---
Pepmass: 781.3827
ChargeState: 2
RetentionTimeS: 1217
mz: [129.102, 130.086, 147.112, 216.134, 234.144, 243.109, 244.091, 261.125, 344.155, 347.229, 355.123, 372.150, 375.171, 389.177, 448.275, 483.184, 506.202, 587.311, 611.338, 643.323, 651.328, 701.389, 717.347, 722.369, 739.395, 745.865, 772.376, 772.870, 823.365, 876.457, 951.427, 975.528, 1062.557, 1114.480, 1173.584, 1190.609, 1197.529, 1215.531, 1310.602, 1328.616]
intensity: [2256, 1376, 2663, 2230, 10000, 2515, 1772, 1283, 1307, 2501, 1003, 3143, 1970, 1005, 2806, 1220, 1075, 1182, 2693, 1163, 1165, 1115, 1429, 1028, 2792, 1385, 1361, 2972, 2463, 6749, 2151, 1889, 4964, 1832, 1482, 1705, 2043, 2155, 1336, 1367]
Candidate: AGNEQSVHQYTISK [high]
Modifications: none; Molecular formula: C66H104N20O24; Precursor error: -1.5 ppm; Bond coverage: 13 of 13; Order taken from the database: none
Fragment matches: 129.102 (y1-H2O), 130.086 (y1-NH3), 147.112 (y1), 216.134 (y2-H2O), 234.144 (y2), 243.109 (b3), 244.091 (internal NE), 344.155 (a4), 347.229 (y3), 355.123 (b4-NH3), 372.150 (b4), 448.275 (y4), 483.184 (b5-NH3), 611.338 (y5), 651.328 (y11-H2O^2), 717.347 (y12^2), 722.369 (y6-NH3), 739.395 (y6), 745.865 (y13^2), 772.376 (p-H2O^2), 772.870 (p-NH3^2), 823.365 (b8), 876.457 (y7), 951.427 (b9), 975.528 (y8), 1062.557 (y9), 1114.480 (b10), 1173.584 (y10-NH3), 1190.609 (y10), 1197.529 (b11-H2O), 1215.531 (b11), 1310.602 (b12-H2O), 1328.616 (b12)

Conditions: Sample conditions: run type: standard. Fragmentation technique: HCD. These are synthetic peptides, not a digest.